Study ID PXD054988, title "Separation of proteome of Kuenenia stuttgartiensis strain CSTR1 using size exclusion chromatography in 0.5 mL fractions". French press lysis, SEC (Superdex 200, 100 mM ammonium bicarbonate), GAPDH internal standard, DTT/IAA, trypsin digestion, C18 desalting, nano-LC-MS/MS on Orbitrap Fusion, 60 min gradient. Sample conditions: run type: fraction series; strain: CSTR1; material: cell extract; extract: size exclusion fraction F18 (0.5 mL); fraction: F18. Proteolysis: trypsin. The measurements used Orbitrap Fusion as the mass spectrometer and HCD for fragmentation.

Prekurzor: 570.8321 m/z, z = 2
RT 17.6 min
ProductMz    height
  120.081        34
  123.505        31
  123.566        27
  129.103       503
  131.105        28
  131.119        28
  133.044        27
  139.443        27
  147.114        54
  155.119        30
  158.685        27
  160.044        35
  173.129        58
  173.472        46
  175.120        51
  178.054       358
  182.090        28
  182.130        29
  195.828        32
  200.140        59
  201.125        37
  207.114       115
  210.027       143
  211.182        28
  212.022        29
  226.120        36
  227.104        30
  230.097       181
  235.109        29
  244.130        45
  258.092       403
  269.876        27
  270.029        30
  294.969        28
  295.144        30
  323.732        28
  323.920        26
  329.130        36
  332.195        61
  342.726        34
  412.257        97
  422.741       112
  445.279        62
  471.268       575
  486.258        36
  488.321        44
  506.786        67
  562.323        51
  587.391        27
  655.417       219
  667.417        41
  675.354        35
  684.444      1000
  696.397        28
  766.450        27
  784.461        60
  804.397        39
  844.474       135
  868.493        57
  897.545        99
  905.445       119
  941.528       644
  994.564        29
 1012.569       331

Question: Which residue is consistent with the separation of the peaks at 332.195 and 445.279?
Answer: A gap of 113.084 fits leucine or isoleucine (L/I), residue mass 113.084.

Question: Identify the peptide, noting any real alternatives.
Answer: KDIEPILGQK
Posterior probability: 0.95
Close rivals: none in contention

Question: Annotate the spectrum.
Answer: 129.10 y1-18, 147.11 y1, 226.12 b2-18, 227.10 b2-17, 244.13 b2, 332.20 y3, 445.28 y4, 486.26 b4, 506.79 y9(2+), 562.32 prec-17(2+), 655.42 y6, 696.40 b6, 766.45 y7-18, 784.46 y7, 897.55 y8, 994.56 b9, 1012.57 y9
Apparently also in the isolation window: KAPC(+57.02)PVLTVR (2+), giving 175.12 y1, 200.14 b2, 488.32 y4, 587.39 y5, 684.44 y6, 844.47 y7, 941.53 y8